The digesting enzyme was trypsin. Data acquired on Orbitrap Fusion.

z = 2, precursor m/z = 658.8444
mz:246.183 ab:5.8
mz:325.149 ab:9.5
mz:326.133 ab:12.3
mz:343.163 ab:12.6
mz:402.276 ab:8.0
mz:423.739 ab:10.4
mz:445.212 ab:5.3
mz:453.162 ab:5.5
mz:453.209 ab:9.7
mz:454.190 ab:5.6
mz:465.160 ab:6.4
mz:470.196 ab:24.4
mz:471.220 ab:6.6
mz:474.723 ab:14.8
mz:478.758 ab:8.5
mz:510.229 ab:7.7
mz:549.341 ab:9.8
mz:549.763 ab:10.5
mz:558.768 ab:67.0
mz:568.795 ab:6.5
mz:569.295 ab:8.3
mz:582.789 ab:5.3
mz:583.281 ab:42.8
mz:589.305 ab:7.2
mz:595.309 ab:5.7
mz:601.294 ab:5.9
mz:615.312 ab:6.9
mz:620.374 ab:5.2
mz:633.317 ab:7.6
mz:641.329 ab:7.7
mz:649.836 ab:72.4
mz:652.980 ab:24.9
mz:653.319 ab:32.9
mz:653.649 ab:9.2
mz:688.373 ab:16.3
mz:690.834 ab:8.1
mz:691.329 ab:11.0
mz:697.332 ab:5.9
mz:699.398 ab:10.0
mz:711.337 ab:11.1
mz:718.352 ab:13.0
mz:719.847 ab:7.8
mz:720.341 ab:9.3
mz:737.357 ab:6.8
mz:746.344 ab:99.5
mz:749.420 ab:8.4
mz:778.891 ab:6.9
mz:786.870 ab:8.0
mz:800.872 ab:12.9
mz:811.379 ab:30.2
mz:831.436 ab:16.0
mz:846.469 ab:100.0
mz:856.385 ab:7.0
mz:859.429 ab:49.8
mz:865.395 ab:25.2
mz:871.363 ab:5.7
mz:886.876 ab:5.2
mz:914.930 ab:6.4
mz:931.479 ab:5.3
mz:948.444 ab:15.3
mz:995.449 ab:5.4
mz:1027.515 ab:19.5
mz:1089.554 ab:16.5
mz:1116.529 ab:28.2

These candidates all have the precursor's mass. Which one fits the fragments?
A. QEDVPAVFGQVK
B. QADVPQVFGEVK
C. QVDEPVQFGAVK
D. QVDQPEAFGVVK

D, QVDQPEAFGVVK.

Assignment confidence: 99%
Peak identities:
246.18 → y2
325.15 → b3-H2O
326.13 → b3-NH3
343.16 → b3
402.28 → y4
423.74 → y8^2
445.21 → internal-PEAF
453.21 → b4-H2O
454.19 → b4-NH3
471.22 → b4
478.76 → y9-H2O^2
549.34 → y5
620.37 → y6
649.84 → precursor-H2O^2
749.42 → y7
846.47 → y8
1089.55 → y10